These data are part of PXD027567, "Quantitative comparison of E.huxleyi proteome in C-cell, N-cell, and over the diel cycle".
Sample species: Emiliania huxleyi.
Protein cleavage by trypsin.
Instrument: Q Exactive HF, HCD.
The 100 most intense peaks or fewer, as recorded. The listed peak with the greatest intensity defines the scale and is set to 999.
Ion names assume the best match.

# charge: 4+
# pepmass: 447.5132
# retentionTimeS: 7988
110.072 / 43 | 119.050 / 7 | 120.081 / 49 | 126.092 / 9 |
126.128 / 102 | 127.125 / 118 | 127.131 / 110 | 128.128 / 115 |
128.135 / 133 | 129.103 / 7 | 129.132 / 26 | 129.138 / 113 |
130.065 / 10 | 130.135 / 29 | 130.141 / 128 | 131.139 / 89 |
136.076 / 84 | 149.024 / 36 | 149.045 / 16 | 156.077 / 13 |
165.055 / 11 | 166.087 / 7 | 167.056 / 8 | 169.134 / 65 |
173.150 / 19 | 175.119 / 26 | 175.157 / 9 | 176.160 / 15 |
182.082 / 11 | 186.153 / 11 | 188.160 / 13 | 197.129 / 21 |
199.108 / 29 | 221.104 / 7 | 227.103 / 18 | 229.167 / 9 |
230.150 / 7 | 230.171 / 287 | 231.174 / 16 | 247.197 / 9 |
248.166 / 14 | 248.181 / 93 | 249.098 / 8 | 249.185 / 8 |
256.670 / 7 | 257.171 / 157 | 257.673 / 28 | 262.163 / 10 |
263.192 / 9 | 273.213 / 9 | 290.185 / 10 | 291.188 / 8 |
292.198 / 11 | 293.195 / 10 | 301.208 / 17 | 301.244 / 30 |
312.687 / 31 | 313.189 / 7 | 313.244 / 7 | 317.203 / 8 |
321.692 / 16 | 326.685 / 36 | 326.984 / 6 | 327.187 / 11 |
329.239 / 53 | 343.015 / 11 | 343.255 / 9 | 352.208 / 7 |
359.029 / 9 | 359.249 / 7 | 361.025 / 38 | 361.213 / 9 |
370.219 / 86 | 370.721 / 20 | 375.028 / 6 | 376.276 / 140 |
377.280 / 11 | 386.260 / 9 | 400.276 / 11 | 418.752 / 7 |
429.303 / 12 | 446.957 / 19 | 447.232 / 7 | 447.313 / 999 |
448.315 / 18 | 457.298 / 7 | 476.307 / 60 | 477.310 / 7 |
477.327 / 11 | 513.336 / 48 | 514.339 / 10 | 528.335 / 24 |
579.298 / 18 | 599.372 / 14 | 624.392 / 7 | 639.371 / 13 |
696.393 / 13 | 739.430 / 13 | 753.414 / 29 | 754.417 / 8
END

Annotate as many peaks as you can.
cleaved tag 230.171
y2(2+) 257.171
y1 376.276
reporter ion 128.135
reporter ion 130.141
reporter ion 127.125
reporter ion 128.128
reporter ion 129.138
reporter ion 127.131
reporter ion 126.128
reporter ion 131.139
y4(2+) 370.219
Y immonium 136.076
internal VP-CO 169.134
b2 476.307
b1 329.239
F immonium 120.081
y2 513.336
H immonium 110.072
y3-H2O(2+) 312.687
a1 301.244
internal PE-CO 199.108
reporter ion 130.135
b5 753.414
y2(2+) isotope 257.673
reporter ion 129.132
internal VP 197.129
y4(2+) isotope 370.721
internal PE 227.103
y3(2+) 321.692
cleaved tag isotope 231.174
b3 639.371
y4 739.430
b4 696.393
y1 isotope 377.280
y2 isotope 514.339
y4-H2O(2+) 361.213
b5 isotope 754.417
y3-H2O(2+) isotope 313.189
b2 isotope 477.310
y1-NH3 359.249

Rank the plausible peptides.
#1 [TMT6plex]-VFYGGVPVPEHK[TMT6plex]	99%

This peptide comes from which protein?
RNA helicase (EHUX00137_LOCUS33520, A0A7S3T7E9), residues 162 to 173; the same sequence is also encoded elsewhere (other genes: 1).

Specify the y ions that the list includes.
y1, y2, y3 and y4.